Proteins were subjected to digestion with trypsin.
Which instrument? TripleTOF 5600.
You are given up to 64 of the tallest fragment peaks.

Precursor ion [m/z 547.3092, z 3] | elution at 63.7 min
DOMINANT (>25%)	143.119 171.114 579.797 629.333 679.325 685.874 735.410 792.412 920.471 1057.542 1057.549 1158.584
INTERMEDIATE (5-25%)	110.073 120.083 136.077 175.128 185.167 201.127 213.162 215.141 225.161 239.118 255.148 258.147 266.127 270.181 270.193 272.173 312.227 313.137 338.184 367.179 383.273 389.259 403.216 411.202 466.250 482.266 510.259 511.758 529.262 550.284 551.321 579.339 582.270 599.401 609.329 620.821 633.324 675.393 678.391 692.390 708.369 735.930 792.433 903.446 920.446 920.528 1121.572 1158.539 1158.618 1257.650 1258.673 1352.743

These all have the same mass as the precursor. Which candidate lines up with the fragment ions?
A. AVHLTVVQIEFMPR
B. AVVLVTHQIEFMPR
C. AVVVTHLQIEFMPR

B fits best. Matches (b and y ions) = 8 for A, 17 for B and 10 for C.

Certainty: 99%
Explained peaks:
735.410  y12^2
685.874  y11^2
792.412  y6
920.471  y7
629.333  y10^2
679.325  y5
579.797  y9^2
143.119  a2
1158.584  y9
171.114  b2
1057.542  y8
270.181  b3
550.284  y4
1257.650  y10
185.167  internal VL-CO
213.162  internal VL
403.216  y3
255.148  y2-NH3
110.073  imm H
1352.743  y11-H2O
272.173  y2
529.262  y8^2
120.083  imm F
338.184  internal VTH
266.127  internal HQ
903.446  y7-NH3
383.273  b4
620.821  y10-NH3^2